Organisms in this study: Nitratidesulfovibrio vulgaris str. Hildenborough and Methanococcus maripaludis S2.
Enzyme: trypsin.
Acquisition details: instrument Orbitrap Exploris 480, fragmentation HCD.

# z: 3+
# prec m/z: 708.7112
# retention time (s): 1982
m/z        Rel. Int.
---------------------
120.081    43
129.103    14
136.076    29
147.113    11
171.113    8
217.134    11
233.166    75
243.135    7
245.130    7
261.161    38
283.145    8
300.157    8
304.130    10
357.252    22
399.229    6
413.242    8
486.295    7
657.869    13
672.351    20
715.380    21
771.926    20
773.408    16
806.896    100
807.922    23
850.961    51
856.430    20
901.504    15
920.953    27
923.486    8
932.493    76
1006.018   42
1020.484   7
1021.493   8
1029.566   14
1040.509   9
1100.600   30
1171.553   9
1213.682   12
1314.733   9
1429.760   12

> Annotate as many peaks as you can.
147.113 = y1+ +K, 357.252 = y3+ +PL, 486.295 = y4+ +E, 773.408 = y7+ +TGE, 901.504 = y8+ +K, 1029.566 = y9+ +Q, 1100.600 = y10+ +A, 1213.682 = y11+ +L, 1314.733 = y12+ +T, 657.869 = y12++, 1429.760 = y13+ +D, 715.380 = y13++, 771.926 = y14++ +L, 850.961 = y16++ +SA, 932.493 = y17++ +Y, 261.161 = b2+ +IF, 129.103 = y1-H2O+, 923.486 = y17-H2O++, 233.166 = a2+, 300.157 = ALD internal, 120.081 = imm F, 136.076 = imm Y

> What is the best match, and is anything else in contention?
IFYSALDTLAQKTGEEPLK (90%)